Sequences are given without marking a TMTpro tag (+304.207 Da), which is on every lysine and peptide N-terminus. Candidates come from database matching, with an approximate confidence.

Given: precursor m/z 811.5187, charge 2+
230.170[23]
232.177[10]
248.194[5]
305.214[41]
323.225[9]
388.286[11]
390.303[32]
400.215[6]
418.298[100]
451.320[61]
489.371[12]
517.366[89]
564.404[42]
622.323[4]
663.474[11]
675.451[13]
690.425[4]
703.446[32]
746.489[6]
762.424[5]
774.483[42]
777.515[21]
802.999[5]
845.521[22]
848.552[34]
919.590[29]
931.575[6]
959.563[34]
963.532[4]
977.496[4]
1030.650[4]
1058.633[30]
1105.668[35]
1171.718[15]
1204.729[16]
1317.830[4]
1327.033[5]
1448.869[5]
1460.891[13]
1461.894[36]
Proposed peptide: LVWAANVLK
Confidence: 99%
Modified residues: only the fixed ones
Formula: C65[13C]14H130N14[15N]4O17
Intensity explained: 82%
Protein match: Nebulin (Neb, A0A571BF58)
Measured neutral mass: 1621.023 Da
Stretches of unproven order: none
Annotation: 305.214 = cleaved tag | 390.303 = a1 | 418.298 = b1 | 451.320 = y1 | 489.371 = a2 | 517.366 = b2 | 564.404 = y2 | 663.474 = y3 | 675.451 = a3 | 703.446 = b3 | 746.489 = a4 | 774.483 = b4 | 777.515 = y4 | 802.999 = parent-17^2 | 845.521 = b5 | 848.552 = y5 | 919.590 = y6 | 959.563 = b6 | 1058.633 = b7 | 1105.668 = y7 | 1171.718 = b8 | 1204.729 = y8

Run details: Organism(s): Mus musculus. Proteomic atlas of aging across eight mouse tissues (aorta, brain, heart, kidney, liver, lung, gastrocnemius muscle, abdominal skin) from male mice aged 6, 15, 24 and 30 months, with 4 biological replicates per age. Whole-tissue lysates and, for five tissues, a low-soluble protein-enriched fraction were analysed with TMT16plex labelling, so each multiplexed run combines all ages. Experimental condition: strain: C57BL/6J; genotype: wild type; mixed in run: ages 6, 15, 24 and 30 months. The protease here was trypsin. The instrument used was Orbitrap Fusion Lumos.